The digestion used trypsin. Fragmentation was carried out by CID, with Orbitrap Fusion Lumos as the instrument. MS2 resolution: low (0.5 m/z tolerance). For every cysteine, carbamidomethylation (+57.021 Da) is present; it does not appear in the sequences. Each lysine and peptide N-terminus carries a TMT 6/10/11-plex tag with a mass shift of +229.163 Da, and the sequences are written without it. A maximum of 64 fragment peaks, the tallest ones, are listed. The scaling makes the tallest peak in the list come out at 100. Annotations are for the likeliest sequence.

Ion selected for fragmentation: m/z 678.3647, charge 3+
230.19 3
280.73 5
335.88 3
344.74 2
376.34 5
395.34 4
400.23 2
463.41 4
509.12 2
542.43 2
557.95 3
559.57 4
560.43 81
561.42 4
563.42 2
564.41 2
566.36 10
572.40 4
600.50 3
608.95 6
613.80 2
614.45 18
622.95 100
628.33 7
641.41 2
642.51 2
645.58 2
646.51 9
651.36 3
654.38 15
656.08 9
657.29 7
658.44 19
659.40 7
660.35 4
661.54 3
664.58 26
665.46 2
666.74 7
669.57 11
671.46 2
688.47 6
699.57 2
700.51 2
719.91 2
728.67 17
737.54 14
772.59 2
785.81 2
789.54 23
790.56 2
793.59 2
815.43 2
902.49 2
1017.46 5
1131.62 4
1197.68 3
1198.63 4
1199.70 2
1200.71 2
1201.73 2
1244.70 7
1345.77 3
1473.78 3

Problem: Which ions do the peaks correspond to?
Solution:
- 376.34: y1
- 463.41: y2
- 560.43: y3
- 280.73: y3^2+
- 688.47: y4
- 789.54: y5
- 395.34: y5^2+
- 572.40: b3
- 1017.46: b7
- 1131.62: b8
- 566.36: b8^2+
- 1244.70: b9
- 622.95: b9^2+
- 1345.77: b10
- 1473.78: b11
- 737.54: b11^2+
- 641.41: b4-18
- 664.58: b10-18^2+
- 728.67: b11-18^2+
- 561.42: y3 M+1
- 790.56: y5 M+1

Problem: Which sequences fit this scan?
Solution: LDNSPNM(+15.99)NITQPSK
Confidence: 99%
Other possibilities: -